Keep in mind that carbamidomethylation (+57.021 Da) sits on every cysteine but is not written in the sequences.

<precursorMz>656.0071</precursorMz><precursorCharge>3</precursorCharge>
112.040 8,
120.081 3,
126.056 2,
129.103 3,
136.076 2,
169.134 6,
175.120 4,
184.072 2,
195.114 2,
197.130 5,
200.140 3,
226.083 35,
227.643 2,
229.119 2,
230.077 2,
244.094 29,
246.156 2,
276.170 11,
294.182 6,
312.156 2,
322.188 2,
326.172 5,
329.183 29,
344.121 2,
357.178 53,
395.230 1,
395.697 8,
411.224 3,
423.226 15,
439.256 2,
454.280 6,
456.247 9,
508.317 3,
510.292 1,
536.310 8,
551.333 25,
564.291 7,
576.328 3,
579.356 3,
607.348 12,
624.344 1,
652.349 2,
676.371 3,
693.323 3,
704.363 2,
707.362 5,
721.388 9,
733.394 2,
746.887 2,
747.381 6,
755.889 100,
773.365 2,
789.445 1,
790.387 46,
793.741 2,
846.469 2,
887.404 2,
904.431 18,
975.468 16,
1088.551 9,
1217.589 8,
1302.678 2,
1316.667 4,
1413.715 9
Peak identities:
mz,ion
175.120,y_1
322.188,y_2
564.291,y_4
790.387,y_6
395.697,y_6^2
904.431,y_7
975.468,y_8
1088.551,y_9
1217.589,y_10
1316.667,y_11
1413.715,y_12
707.362,y_12^2
755.889,y_13^2
244.094,b_2
357.178,b_3
456.247,b_4
773.365,y_6-17
887.404,y_7-17
746.887,y_13-18^2
747.381,y_13-17^2
226.083,b_2-18
329.183,a_3
169.134,internal-VP-28
195.114,internal-PP
197.130,internal-VP
229.119,internal-VE
294.182,internal-VPP
326.172,internal-PVE
423.226,internal-PPVE
439.256,internal-PVEL
510.292,internal-PVELA
536.310,internal-PPVEL
607.348,internal-PPVELA
120.081,imm(F)
Candidate peptides: {"[Acetyl]-SNLVPPVELANPENQFR": "99%"}
Calculated monoisotopic mass: 1964.9956 Da
Precursor error: +2.0 ppm
Explained intensity: 81%
From protein: Guanine nucleotide-binding protein G(s) subunit alpha isoforms short (GNAS, P63092)
Protein positions: 111-127
Species: Homo sapiens
Order not fixed by the main ion series: S1-N2, P12-E13, N14-Q15

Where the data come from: The biological source of the sample is Homo sapiens. Fragmentation | HCD.